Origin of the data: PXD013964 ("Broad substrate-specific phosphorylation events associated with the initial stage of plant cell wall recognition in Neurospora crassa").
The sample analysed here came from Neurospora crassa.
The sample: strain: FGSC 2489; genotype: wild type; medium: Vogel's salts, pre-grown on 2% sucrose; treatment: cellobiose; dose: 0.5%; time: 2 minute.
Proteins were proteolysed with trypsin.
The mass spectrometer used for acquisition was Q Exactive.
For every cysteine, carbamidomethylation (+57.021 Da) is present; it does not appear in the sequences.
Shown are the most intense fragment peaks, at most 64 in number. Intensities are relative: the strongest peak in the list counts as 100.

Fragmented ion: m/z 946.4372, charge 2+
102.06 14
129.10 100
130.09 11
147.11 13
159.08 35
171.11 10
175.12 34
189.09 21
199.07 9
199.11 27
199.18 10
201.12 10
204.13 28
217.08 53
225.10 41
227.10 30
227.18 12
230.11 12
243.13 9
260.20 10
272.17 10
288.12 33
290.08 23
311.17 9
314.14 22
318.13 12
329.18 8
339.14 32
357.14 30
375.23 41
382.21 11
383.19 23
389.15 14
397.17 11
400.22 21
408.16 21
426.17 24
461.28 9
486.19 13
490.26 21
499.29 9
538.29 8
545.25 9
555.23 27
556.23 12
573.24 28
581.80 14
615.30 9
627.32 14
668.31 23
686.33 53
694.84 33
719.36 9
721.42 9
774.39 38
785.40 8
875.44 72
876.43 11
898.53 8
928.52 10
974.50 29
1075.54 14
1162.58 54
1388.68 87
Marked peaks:
| m/z | ion |
|---|---|
| 175.12 | y1 |
| 375.23 | y3 |
| 490.26 | y4 |
| 627.32 | y5 |
| 774.39 | y6 |
| 875.44 | y7 |
| 974.50 | y8 |
| 1075.54 | y9 |
| 1162.58 | y10 |
| 581.80 | y10++ |
| 1388.68 | y12 |
| 694.84 | y12++ |
| 217.08 | b2 |
| 318.13 | b3 |
| 686.33 | y12-NH3++ |
| 199.07 | b2-H2O |
| 357.14 | b4-H2O |
| 486.19 | b5-H2O |
| 189.09 | a2 |
| 159.08 | internal-TG |
| 199.11 | internal-EP-CO |
| 201.12 | internal-TV |
| 227.10 | internal-EP |
| 288.12 | internal-ETG |
| 314.14 | internal-PES |
| 615.30 | internal-PESTVT |
| 102.06 | immonium E |
Peptide matches:
- SETGEPESTVTFHDTVR: very strong, 99%
Modified residues: none
Calculated mass: 1890.8595 Da
Precursor mass error: +0.2 ppm
Intensity explained: 56%
Cleavages seen: 12 of 16
Protein: biotin synthase (bio-1, Q7RXK2)
Species: Neurospora crassa
Observed mass: 1890.860 Da
Stretches of unproven order: S1-E2, G4-E5, P6-E7, T15-V16